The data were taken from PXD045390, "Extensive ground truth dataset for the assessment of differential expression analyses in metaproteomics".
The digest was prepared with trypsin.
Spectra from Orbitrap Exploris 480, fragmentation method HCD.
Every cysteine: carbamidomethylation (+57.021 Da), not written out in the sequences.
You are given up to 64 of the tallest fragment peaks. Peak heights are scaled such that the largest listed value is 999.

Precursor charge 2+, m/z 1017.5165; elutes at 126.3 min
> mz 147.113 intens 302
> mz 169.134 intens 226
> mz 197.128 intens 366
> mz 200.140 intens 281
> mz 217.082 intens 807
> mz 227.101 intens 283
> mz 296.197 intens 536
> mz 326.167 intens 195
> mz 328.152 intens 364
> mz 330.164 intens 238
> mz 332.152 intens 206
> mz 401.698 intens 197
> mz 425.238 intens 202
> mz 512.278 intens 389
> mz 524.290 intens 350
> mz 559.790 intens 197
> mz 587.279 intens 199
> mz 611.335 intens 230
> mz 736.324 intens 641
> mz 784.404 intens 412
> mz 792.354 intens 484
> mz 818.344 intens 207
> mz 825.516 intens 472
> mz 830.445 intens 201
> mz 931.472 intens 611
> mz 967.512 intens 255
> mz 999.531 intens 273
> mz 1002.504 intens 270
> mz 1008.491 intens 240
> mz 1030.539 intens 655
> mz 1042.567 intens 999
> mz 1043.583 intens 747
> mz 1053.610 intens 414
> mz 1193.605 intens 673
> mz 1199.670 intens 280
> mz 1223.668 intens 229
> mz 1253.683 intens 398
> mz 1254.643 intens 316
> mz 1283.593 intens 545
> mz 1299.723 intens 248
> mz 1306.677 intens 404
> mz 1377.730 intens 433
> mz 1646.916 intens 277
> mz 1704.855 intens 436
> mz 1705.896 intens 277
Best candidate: SELPETALYVFFNNVYK
ID confidence: confident
Mods: none
Elemental formula: C97H140N20O28
Calculated monoisotopic mass: 2033.0146 Da
Error: +1.9 ppm
Backbone bonds with an ion: 9 of 16
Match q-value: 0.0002
Neutral mass: 2033.018 Da
Interpreted peaks:
147.113  y1 +K
784.404  y6
931.472  y7 +F
1030.539  y8 +V
1193.605  y9 +Y
1306.677  y10 +L
1377.730  y11 +A
1704.855  y14 +PET
217.082  b2 +SE
330.164  b3 +L
1008.491  precursor-H2O 2+
328.152  int(PET)